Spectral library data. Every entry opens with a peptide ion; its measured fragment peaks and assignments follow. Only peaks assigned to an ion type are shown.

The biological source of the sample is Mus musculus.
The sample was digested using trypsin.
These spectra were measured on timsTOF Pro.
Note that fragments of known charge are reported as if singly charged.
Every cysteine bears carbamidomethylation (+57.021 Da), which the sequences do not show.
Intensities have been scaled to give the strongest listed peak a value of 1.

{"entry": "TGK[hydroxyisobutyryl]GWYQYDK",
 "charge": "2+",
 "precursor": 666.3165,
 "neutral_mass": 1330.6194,
 "peaks": [[373.202,0.04,"b3"],[553.258,0.02,"y4"],[716.321,0.07,"y5"],[902.398,0.03,"y6"],[959.427,0.08,"y7"],[1173.555,0.12,"y8"],[1185.532,0.01,"b9"],[1230.583,0.04,"y9"],[1331.627,1.00,"p"]]}
Estimated confidence: probable

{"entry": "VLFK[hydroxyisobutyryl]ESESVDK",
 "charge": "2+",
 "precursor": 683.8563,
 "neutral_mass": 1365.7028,
 "peaks": [[213.163,0.01,"b2"],[546.363,0.01,"a4"],[574.354,0.02,"b4"],[664.310,0.06,"y6"],[775.336,0.02,"y7-H2O"],[793.354,0.10,"y7"],[1007.486,0.10,"y8"],[1154.552,0.28,"y9"],[1267.641,0.04,"y10"],[1366.703,1.00,"p"]]}
Estimated confidence: probable